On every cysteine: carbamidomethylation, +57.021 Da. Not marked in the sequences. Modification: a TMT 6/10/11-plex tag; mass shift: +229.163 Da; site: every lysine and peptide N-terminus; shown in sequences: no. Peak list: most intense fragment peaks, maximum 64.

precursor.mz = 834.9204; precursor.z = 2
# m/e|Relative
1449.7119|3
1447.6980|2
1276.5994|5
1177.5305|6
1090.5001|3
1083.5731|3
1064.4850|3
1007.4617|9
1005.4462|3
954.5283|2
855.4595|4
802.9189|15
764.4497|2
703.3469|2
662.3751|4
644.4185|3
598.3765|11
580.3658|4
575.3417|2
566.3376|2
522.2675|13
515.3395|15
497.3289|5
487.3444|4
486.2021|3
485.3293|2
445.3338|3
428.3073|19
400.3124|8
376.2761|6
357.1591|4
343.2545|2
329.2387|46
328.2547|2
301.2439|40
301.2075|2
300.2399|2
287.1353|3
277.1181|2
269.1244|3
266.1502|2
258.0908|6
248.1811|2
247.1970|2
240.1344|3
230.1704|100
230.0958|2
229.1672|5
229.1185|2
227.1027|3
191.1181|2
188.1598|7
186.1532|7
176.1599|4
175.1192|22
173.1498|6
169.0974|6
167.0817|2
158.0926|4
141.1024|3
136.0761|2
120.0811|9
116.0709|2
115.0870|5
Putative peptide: VVSM(+15.99)PCVEAFER (99%)
Modifications: oxidation on M4; Chemical formula: C69[13C]4H118N17[15N]O22S2; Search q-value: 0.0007; From protein: Transketolase (EMIHUDRAFT_437959, R1DMT8); Protein's organism: Emiliania huxleyi; Residues whose order the peaks leave open: P5-E8, A9-E11
Interpreted peaks:
120.0811,immonium F
158.0926,y1-NH3
175.1192,y1
229.1185,int VE
230.0958,int PC-CO
230.1704,cleaved tag
258.0908,int PC
277.1181,int FE
287.1353,y2-NH3
301.2439,a1
329.2387,b1
357.1591,int PCV
400.3124,a2
428.3073,b2
486.2021,int PCVE
487.3444,a3
497.3289,b3-H2O
515.3395,b3
522.2675,y4
598.3765,b4-CH4SO
662.3751,b4
802.9189,precursor-CH4SO^2+
855.4595,b6-CH4SO
954.5283,b7-CH4SO
1007.4617,y8
1083.5731,b8-CH4SO
1090.5001,y9-CH4SO
1177.5305,y10-CH4SO
1276.5994,y11-CH4SO

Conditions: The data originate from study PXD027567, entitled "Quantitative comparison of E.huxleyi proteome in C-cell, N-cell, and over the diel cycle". This one is from Emiliania huxleyi. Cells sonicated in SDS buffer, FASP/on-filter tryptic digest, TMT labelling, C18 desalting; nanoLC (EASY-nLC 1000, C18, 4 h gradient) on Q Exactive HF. The proteins were cleaved with trypsin. Spectra from Q Exactive HF, fragmentation method HCD.